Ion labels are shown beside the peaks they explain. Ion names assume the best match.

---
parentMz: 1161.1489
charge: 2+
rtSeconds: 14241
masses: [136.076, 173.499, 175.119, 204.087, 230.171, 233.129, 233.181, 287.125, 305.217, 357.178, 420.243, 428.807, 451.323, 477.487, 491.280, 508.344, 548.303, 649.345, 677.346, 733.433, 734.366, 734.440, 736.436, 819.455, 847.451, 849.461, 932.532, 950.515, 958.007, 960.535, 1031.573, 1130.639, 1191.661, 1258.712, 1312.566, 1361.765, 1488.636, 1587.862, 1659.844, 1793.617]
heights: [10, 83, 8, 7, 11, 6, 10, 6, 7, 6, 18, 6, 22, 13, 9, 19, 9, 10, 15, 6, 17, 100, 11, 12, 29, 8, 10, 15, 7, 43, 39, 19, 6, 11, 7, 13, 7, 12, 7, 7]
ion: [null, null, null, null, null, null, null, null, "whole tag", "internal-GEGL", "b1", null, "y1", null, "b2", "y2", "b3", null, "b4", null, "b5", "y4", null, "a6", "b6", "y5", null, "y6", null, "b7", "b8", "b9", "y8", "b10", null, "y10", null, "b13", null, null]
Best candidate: [+304.2071]-DAGEGLLAVQITDPEGK[+304.2071]
Probability: 0.99
Modified residues: a TMTpro tag on the N-terminus and a TMTpro tag on K17
Calculated mass: 2320.2771 Da
Precursor error: +2.6 ppm
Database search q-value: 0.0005
Source protein: Filamin-A (Flna, Q8BTM8)
Measured neutral mass: 2320.283 Da
Order not fixed by the main ion series: P14-E15

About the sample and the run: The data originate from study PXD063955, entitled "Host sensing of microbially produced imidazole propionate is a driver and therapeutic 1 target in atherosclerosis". Taxon: Mus musculus. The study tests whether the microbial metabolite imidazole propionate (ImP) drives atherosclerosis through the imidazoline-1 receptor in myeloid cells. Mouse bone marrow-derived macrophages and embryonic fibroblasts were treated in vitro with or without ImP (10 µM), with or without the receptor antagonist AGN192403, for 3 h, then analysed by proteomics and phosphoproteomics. Proteins were proteolysed with trypsin. Recorded with HCD fragmentation (instrument: Orbitrap Fusion).